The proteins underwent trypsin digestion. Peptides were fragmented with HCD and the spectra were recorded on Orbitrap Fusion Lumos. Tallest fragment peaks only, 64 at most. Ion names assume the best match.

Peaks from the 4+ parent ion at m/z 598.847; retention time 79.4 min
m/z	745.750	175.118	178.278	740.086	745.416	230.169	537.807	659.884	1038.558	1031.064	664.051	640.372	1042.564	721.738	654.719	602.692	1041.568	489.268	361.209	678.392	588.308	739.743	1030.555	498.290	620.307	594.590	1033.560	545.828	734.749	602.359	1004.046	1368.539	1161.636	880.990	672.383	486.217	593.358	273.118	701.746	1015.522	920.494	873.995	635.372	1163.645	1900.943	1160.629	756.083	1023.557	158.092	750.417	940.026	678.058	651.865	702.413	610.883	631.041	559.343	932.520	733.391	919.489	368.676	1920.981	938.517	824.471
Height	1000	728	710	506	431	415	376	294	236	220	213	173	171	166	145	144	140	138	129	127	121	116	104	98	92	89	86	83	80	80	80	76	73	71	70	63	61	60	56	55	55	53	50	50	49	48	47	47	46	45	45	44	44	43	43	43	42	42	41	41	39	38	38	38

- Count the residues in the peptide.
  It has 14 residues.

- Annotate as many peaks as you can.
  158.092 (y1-NH3), 175.118 (y1), 230.169 (intact tag), 273.118 (y2-NH3), 361.209 (b1), 489.268 (b2), 537.807 (y7^2), 545.828 (b5^2), 559.343 (b8^3), 588.308 (y5), 594.590 (prec-NH3^4), 602.359 (b9^3), 602.692 (b9^3 iso1), 620.307 (b3), 635.372 (y12^3), 640.372 (b10^3), 651.865 (y9^2), 659.884 (b7^2), 664.051 (b11^3), 672.383 (int K(tmt)ENA), 678.058 (y13^3), 701.746 (b12^3), 733.391 (b4), 740.086 (b13^3)

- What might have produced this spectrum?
  (tmt)-MQMLK(tmt)LDK(tmt)ENAIDR (0.98)